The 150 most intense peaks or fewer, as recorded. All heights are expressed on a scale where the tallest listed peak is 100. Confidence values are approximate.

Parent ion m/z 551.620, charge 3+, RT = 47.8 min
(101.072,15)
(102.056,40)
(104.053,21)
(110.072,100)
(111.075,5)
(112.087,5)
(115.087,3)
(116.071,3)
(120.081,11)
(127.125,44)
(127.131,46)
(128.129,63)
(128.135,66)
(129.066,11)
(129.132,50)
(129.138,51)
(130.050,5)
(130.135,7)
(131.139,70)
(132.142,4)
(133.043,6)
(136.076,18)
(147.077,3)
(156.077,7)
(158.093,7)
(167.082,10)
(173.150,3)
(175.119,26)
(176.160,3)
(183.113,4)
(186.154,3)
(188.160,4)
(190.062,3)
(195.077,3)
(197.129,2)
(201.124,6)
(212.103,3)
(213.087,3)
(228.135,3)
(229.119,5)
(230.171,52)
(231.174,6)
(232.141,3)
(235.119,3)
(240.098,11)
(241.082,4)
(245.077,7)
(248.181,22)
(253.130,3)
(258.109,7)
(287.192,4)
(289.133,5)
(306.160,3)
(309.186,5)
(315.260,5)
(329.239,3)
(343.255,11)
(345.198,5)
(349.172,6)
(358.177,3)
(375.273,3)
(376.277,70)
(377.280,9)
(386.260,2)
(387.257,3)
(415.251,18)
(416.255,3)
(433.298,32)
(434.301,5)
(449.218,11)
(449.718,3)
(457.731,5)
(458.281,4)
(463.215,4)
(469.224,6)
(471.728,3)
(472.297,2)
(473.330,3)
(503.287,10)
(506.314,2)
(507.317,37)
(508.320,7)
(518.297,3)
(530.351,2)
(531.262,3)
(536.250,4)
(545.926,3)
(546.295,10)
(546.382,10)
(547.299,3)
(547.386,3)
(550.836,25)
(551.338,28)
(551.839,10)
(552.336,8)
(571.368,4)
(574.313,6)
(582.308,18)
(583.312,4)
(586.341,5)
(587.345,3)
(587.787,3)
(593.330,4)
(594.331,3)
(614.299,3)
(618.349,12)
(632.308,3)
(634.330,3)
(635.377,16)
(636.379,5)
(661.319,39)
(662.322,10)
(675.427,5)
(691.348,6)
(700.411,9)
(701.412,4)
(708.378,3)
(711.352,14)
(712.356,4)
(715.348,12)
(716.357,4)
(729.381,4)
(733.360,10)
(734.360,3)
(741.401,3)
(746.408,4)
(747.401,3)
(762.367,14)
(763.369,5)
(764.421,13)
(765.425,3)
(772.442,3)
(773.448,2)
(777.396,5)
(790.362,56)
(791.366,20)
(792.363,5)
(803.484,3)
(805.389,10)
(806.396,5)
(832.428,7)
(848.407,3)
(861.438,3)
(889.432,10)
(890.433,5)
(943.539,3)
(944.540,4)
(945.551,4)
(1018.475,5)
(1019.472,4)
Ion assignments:
mz,ion
101.072,immonium Q
102.056,immonium E
104.053,immonium M
127.125,reporter
127.131,reporter
128.129,reporter
128.135,reporter
129.132,reporter
129.138,reporter
130.135,reporter
131.139,reporter
132.142,reporter+i
230.171,tag ion
231.174,tag ion+i
287.192,b1
376.277,y1
377.280,y1+i
387.257,a2
415.251,b2
416.255,b2+i
507.317,y2
508.320,y2+i
518.297,a3
546.295,b3
547.299,b3+i
618.349,y3-NH3
635.377,y3
636.379,y3+i
661.319,b4
662.322,b4+i
746.408,y4-H2O
762.367,a5
763.369,a5+i
764.421,y4
765.425,y4+i
790.362,b5
791.366,b5+i
792.363,b5+2i
861.438,a6
889.432,b6
890.433,b6+i
1018.475,b7
1019.472,b7+i
Possible identities:
1. (+229.16)-GQMDEVEQMK(+229.16) (confidence 99%)
Modifications: a TMT 6/10/11-plex tag on the N-terminus and a TMT 6/10/11-plex tag on K10
Molecular formula: C63[13C]8H119N15[15N]2O23S2
Calculated monoisotopic mass: 1651.8315 Da
Intensity explained: 55%
Cleavages seen: 9 of 9
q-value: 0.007
Species: Oreochromis niloticus
Observed mass: 1651.838 Da

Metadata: Sample from Oreochromis niloticus niloticus. Conditions of this sample: fraction: 5. Cleaved with trypsin. Which instrument and fragmentation? Q Exactive and HCD.